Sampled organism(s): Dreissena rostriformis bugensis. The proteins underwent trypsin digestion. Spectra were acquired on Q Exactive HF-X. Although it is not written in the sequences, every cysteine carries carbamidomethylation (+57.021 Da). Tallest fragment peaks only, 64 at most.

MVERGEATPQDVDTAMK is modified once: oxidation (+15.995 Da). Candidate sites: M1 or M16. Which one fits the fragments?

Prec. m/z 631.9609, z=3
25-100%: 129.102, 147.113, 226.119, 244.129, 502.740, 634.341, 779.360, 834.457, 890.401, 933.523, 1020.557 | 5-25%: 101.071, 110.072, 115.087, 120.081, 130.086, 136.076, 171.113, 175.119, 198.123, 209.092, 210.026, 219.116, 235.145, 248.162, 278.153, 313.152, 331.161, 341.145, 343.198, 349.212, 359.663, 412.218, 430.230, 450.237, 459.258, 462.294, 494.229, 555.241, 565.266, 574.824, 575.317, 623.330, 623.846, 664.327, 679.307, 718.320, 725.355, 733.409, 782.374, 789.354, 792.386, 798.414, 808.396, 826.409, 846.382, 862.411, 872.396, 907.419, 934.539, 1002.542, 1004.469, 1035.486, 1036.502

There is a fit between y9++ at 502.740, y7 at 779.360 and b8 at 890.401 and M1, and none between y9++ at 502.740, y7 at 779.360 and b8 at 890.401 and M16. The modification is located at M1, i.e. M(+15.99)VERGEATPQDVDTAMK.

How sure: near certain
Ions assigned:
101.071  Imm-Q
129.102  y1-H2O
130.086  y1-NH3
147.113  y1
219.116  a2
278.153  y2
341.145  int. PQD
359.663  b6++
450.237  y4
494.229  b9++
502.740  y9++
555.241  int. PQDVD
565.266  y5
664.327  y6
718.320  b6
725.355  b7-CH4SO
779.360  y7
789.354  b7
826.409  b8-CH4SO
862.411  a8
872.396  b8-H2O
890.401  b8
907.419  y8
1004.469  y9